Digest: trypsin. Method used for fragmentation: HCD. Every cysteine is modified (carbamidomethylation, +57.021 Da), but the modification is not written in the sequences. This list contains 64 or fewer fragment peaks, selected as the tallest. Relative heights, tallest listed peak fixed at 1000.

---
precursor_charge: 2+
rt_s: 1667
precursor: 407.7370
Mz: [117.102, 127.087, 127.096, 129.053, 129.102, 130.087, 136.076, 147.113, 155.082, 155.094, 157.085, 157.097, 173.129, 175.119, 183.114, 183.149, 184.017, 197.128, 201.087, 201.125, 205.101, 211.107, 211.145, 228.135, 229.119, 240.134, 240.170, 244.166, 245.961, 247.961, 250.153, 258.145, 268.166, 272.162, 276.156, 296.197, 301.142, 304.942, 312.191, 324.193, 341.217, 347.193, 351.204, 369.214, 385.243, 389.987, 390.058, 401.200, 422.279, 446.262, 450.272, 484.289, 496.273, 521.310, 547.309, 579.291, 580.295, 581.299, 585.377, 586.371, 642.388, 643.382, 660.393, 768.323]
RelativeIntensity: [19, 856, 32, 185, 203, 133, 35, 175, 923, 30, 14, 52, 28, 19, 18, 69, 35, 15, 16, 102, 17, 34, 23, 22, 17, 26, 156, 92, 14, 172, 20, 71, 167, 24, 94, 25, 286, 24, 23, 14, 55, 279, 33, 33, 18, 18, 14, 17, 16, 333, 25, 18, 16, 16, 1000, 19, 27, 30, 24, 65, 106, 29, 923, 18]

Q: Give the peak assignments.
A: 147.113 [y1 +K]; 276.156 [y2 +Q(+0.98)]; 347.193 [y3 +A]; 446.262 [y4 +V]; 547.309 [y5 +T]; 660.393 [y6 +L]; 155.082 [b2 +GP]; 268.166 [b3 +L]; 369.214 [b4 +T]; 129.102 [y1-18]; 130.087 [y1-17]; 258.145 [y2-18]; 642.388 [y6-18]; 250.153 [b3-18]; 351.204 [b4-18]; 450.272 [b5-18]; 521.310 [b6-18]; 127.087 [a2]; 240.170 [a3]; 341.217 [a4]; 173.129 [internal-TV-28]; 183.114 [internal-TV-18]; 183.149 [internal-PL-28]; 201.087 [internal-AQ(+0.98)]; 201.125 [internal-TV]; 211.145 [internal-PL]; 272.162 [internal-TVA]; 312.191 [internal-PLT]; 385.243 [internal-LTVA]; 401.200 [internal-TVAQ(+0.98)]

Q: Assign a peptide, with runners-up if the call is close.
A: GPLTVAQ(+0.98)K 99%

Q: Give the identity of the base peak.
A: That peak, m/z 547.309, is y5: the last 5 residues (TVAQK), charge 1+.

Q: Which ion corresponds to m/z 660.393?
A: The peak at m/z 660.393 is y6: the last 6 residues (LTVAQK), charge 1+.

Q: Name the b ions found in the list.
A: b2, b3 and b4.